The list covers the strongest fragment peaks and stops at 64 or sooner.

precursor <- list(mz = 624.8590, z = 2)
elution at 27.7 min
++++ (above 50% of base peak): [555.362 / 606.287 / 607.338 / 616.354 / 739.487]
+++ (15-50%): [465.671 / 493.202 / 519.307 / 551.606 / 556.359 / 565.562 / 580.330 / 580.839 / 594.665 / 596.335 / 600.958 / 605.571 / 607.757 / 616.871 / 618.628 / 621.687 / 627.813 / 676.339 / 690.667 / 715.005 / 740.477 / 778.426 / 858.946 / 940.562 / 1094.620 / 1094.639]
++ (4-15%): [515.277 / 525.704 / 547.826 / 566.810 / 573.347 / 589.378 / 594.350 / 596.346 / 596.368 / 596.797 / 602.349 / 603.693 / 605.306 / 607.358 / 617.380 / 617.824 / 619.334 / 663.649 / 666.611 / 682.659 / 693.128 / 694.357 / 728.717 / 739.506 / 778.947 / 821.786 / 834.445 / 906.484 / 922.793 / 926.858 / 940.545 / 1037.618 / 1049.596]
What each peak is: 555.362 [y(5)] | 739.487 [y(7) +LA] | 940.562 [y(9) +SN] | 1037.618 [y(10) +P] | 519.307 [y(10)^2] | 1094.639 [y(11) +G] | 547.826 [y(11)^2] | 596.346 [y(12)^2 +P] | 694.357 [b(8)] | 580.330 [b(12)^2] | 493.202 [b(6)-17] | 605.306 [b(7)-18] | 606.287 [b(7)-17] | 676.339 [b(8)-18] | 515.277 [b(11)-17^2] | 616.354 [parent-17^2]
Peptide matches:
  GPGPSNLAPRVLA | 99%
Precursor error: +3.9 ppm
Intensity explained: 41%
Cleavages seen: 7 of 12
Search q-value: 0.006
Protein match: Alanine--glyoxylate aminotransferase (Agxt, O35423)
Position in protein: 49-61

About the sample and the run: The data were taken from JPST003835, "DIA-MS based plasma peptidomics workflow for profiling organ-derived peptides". Organism: Mus musculus. Sample details: material: liver; extract: endogenous peptide extract. Was there a digestion step? No, the peptides were measured without protease treatment. The mass spectrometer used for acquisition was timsTOF HT.